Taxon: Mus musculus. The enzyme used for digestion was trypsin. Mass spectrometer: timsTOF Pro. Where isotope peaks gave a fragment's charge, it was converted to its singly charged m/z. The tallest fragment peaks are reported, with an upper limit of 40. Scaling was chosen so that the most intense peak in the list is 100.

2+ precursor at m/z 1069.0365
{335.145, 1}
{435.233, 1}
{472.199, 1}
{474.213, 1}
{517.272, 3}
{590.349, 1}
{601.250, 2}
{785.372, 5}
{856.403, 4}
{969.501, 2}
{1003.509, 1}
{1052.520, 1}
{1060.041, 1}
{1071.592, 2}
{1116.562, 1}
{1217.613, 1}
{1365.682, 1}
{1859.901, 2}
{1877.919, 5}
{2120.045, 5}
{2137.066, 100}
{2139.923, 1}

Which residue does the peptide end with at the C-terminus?
Arginine [R].

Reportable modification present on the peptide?
Yes, it has carbamidomethylation on C16.

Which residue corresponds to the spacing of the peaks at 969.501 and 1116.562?
The two peaks differ by 147.061; this matches phenylalanine (F), residue mass 147.068.

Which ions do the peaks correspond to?
y2 at 335.145, y4 at 601.250, y6 at 785.372, y7 at 856.403, y8 at 969.501, y9 at 1116.562, y10 at 1217.613, b4 at 517.272, y15-NH3 at 1859.901, b8-H2O at 1003.509, prec-H2O(2+) at 1060.041, prec at 2137.066

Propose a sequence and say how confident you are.
1. LFQQQQFTFIAALEHC[+57.0215]R (99%)

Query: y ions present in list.
y2, y4, y6, y7, y8, y9 and y10.